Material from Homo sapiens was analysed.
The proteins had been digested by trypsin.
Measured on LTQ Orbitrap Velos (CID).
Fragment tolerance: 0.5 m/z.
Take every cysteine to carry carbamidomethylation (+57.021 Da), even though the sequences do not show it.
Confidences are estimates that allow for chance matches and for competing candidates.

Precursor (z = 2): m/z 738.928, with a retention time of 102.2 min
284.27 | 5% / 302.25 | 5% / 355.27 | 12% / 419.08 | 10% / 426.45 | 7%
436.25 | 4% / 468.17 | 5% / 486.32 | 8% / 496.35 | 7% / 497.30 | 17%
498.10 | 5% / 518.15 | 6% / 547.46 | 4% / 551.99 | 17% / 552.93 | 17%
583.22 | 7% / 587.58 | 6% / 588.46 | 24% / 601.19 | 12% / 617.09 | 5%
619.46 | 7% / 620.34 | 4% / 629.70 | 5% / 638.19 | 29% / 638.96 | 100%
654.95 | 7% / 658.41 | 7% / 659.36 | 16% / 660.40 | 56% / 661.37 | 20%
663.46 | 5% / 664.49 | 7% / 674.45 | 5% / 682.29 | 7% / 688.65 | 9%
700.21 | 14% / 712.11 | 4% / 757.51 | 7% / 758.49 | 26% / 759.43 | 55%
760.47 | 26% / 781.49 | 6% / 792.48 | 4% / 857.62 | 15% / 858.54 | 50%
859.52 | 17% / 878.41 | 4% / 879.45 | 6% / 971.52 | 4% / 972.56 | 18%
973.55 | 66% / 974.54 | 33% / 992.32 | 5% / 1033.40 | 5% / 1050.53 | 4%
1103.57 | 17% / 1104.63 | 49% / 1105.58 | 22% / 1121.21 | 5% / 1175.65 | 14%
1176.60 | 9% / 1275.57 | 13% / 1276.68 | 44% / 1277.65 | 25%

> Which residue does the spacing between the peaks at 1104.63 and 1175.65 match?
Between the peaks lies a gap of 71.02, matching alanine (A), for which the residue mass is 71.04.

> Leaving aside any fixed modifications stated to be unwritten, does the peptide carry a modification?
Yes, the peptide carries a SILAC label on K12 and a heavy SILAC label on R13.

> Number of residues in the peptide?
The peptide is 13 residues long.

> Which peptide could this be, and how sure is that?
1. TVTAMDVVYALK[Label:2H(4)]R[Label:13C(6)]	0.99

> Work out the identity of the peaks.
302.25 = b3, 355.27 = b4-H2O, 486.32 = b5-H2O, 497.30 = y4, 498.10 = y4 13C, 588.46 = y10(2+), 601.19 = b6-H2O, 638.96 = y11(2+), 660.40 = y5, 661.37 = y5 13C, 688.65 = y12(2+), 700.21 = b7-H2O, 759.43 = y6, 760.47 = y6 13C, 858.54 = y7, 859.52 = y7 13C, 973.55 = y8, 974.54 = y8 13C, 1033.40 = b10-H2O, 1104.63 = y9, 1105.58 = y9 13C, 1175.65 = y10, 1176.60 = y10 13C, 1276.68 = y11, 1277.65 = y11 13C

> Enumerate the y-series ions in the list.
y4, y5, y6, y7, y8, y9, y10, y11 and y12.

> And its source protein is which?
Histone H4 (H4C1, P62805), residues 81 to 93.

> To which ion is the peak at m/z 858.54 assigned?
Assignment for m/z 858.54: y7, i.e. the last 7 residues (VVYALKR), charge 1+.

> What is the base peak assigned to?
m/z 638.96 is identified as y11(2+), representing the last 11 residues (TAMDVVYALKR), charge 2+.